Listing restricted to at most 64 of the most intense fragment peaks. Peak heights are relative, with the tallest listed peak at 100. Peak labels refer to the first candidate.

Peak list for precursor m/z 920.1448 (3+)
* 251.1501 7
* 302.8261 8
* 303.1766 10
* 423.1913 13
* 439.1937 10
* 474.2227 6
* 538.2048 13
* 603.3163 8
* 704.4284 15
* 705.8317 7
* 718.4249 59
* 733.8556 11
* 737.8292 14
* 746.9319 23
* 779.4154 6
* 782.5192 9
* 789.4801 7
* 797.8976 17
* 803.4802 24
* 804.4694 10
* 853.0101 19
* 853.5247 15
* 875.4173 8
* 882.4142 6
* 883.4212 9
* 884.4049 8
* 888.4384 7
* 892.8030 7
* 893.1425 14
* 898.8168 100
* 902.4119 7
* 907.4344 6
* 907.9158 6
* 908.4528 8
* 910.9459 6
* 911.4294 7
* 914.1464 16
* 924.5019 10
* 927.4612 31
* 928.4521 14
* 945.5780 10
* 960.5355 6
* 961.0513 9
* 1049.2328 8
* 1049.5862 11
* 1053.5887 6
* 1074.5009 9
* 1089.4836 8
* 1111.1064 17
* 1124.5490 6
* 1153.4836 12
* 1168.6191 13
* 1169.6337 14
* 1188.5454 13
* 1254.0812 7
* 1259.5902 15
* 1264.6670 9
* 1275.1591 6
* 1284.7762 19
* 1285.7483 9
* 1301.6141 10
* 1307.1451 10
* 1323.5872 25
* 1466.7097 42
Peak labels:
  423.1913 y3 +M(ox)EK
  737.8292 y12++
  907.4344 y15++ +PIE
  782.5192 b7
  945.5780 b8 +Y
  1284.7762 b11 +PIE
  853.0101 b15++
  1053.5887 b18++ +TNW
  1111.1064 b19++ +D
  1168.6191 b20++ +D
  705.8317 y12-CH4SO++
  875.4173 y15-CH4SO++
  914.1464 precursor-H2O+++
First choice: RGILTLKYPIEHGIITNWDDM(ox)EK [very likely, 90%]
Chemical formula: C124H196N32O37S
Mass error: -1.2 ppm
Bonds covered: 7 of 22
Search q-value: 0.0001

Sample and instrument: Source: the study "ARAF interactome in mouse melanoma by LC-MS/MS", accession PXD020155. The sample was obtained from Mus musculus. Conditions of this sample: strain: NRAS-mutated mouse melanoma cells; material: cultured melanoma cells; medium: HAM F-12 with 10% fetal bovine serum; extract: anti-ARAF immunoprecipitation, on-bead tryptic digest. Proteins were subjected to digestion with trypsin. Fragmentation was carried out by HCD, with Q Exactive HF-X as the instrument.